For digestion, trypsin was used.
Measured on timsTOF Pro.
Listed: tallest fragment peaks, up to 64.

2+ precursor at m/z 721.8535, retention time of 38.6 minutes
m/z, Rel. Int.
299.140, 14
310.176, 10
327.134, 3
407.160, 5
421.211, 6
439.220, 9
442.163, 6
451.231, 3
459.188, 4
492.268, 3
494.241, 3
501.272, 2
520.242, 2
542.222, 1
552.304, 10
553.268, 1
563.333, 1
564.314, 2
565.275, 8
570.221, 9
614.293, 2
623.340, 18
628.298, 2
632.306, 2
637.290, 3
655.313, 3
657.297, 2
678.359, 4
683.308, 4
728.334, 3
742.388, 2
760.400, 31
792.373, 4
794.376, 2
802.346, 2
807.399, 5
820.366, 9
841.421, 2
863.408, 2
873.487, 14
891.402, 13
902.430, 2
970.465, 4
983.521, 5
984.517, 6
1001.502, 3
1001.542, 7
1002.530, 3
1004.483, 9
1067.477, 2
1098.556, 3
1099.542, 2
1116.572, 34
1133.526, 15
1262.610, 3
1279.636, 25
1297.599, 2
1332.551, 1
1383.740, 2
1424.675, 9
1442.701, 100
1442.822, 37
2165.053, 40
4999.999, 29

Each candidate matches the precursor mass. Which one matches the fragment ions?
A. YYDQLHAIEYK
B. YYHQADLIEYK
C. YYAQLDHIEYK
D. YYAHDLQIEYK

A, that is, YYDQLHAIEYK.

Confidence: high, 99%
Matched peaks:
- 310.176: y2
- 439.220: y3
- 552.304: y4
- 623.340: y5
- 760.400: y6
- 873.487: y7
- 1001.542: y8
- 501.272: y8++
- 1116.572: y9
- 1279.636: y10
- 327.134: b2
- 442.163: b3
- 570.221: b4
- 683.308: b5
- 820.366: b6
- 891.402: b7
- 1004.483: b8
- 1133.526: b9
- 421.211: y3-H2O
- 742.388: y6-H2O
- 983.521: y8-H2O
- 984.517: y8-NH3
- 492.268: y8-H2O++
- 1098.556: y9-H2O
- 1099.542: y9-NH3
- 1262.610: y10-NH3
- 802.346: b6-H2O
- 299.140: a2
- 542.222: a4
- 655.313: a5
- 792.373: a6
- 863.408: a7
- 1442.701: p
- 407.160: YDQ internal
- 451.231: HAIE internal
- 520.242: YDQL internal